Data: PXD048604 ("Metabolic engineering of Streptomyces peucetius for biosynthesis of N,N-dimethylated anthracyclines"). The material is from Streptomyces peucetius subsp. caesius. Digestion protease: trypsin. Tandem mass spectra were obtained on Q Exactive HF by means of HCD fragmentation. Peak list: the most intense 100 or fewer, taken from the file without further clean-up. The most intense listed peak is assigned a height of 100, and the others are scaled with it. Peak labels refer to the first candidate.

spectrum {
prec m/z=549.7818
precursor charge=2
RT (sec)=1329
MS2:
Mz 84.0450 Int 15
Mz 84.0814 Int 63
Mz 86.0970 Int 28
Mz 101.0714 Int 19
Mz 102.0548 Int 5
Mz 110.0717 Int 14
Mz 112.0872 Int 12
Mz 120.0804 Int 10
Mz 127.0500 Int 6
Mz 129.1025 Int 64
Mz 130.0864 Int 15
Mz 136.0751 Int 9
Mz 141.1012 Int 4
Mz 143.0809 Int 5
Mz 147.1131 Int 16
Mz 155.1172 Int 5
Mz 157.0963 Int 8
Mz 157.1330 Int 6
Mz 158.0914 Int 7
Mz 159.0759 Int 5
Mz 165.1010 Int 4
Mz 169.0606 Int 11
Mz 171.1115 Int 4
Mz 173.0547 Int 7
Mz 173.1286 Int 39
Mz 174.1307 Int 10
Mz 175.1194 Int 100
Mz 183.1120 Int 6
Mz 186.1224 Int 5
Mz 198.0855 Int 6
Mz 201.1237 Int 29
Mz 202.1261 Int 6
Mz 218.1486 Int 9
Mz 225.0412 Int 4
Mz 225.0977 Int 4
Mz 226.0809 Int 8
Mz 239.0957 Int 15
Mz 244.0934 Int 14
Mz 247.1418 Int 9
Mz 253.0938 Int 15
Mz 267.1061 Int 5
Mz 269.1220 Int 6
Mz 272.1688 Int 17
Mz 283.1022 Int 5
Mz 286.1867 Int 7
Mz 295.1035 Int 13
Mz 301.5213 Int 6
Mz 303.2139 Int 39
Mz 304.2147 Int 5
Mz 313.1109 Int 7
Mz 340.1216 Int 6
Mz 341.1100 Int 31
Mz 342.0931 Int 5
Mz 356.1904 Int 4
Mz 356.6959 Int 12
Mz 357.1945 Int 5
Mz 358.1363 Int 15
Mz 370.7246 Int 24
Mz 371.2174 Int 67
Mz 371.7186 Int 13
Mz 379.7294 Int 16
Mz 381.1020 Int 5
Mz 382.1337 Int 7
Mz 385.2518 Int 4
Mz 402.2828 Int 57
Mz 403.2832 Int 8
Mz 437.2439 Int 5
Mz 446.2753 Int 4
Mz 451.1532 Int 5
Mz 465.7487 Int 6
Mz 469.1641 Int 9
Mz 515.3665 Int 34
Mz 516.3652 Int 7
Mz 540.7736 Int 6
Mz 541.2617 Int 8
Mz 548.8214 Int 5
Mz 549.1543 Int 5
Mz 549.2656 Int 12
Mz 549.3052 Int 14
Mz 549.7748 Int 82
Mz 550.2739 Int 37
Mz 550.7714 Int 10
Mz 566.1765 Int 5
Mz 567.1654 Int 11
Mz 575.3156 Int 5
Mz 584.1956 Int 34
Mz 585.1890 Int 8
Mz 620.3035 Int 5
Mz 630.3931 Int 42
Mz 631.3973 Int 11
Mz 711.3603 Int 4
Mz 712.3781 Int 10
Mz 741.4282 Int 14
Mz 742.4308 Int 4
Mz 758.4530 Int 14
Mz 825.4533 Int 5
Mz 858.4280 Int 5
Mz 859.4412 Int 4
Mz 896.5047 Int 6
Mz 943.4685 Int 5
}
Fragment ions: 84.0450 (a1) | 84.0814 (imm K-NH3) | 86.0970 (imm L/I) | 101.0714 (imm Q) | 112.0872 (imm R-NH3) | 158.0914 (y1-NH3) | 169.0606 (b2) | 173.0547 (int(GD)) | 175.1194 (y1) | 198.0855 (a3) | 226.0809 (b3) | 244.0934 (int(DQ)) | 286.1867 (y2-NH3) | 303.2139 (y2) | 304.2147 (y2 M+1) | 341.1100 (b4) | 358.1363 (int(GGDQ)) | 370.7246 (y6-H2O²⁺) | 371.2174 (y6-NH3²⁺) | 371.7186 (y6-NH3²⁺ M+1) | 379.7294 (y6²⁺) | 385.2518 (y3-NH3) | 402.2828 (y3) | 403.2832 (y3 M+1) | 437.2439 (y7²⁺) | 451.1532 (b5-H2O) | 465.7487 (y8²⁺) | 469.1641 (b5) | 515.3665 (y4) | 516.3652 (y4 M+1) | 540.7736 (precursor-H2O²⁺) | 541.2617 (precursor-NH3²⁺) | 567.1654 (b6-NH3) | 584.1956 (b6) | 630.3931 (y5) | 631.3973 (y5 M+1) | 741.4282 (y6-NH3) | 742.4308 (y6-NH3 M+1) | 758.4530 (y6)
Proposed peptide: (pyro)-QGGDQDIVKR (confident)
Chemical formula: C45H75N15O17
Theoretical neutral mass: 1097.5465 Da
Error: +2.3 ppm
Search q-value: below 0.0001